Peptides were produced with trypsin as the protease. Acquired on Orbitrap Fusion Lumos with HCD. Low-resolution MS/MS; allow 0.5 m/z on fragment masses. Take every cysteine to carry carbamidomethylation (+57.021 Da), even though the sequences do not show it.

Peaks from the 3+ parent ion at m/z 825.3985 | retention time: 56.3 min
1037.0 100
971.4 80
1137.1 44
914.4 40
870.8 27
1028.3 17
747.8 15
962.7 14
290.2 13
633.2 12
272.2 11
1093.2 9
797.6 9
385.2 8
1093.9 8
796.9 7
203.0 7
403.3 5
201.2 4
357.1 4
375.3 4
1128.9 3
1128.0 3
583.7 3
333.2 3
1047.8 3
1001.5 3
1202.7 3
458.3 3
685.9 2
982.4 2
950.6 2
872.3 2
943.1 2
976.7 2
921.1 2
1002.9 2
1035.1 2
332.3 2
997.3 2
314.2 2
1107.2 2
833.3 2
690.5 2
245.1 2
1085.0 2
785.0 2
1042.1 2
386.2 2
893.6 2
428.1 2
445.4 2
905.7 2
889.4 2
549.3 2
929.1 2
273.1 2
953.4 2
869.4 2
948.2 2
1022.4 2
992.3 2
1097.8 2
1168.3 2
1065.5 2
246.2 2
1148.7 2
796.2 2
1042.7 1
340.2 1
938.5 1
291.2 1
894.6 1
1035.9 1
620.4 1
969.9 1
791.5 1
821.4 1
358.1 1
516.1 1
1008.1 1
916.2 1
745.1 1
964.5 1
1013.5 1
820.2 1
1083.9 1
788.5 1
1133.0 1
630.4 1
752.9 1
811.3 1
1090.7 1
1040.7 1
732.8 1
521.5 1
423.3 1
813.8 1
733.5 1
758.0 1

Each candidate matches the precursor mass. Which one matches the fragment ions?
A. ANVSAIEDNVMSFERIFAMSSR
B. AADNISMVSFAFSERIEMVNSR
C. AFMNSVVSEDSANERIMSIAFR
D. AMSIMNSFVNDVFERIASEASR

D
Matched b and y ions stand at 7 for A, 5 for B, 3 for C and 21 for D.

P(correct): 0.99
Matched peaks:
- b2, 203.0
- b3-H2O, 272.2
- b3, 290.2
- y3, 333.2
- a4, 375.3
- b4-H2O, 385.2
- b4-H2O M+1, 386.2
- b4, 403.3
- y11^2, 633.2
- y13^2, 747.8
- y14^2, 796.9
- y15^2, 870.8
- y16^2, 914.4
- y17^2, 971.4
- y9-NH3, 1001.5
- y18^2, 1037.0
- y19^2, 1093.2
- y20^2, 1137.1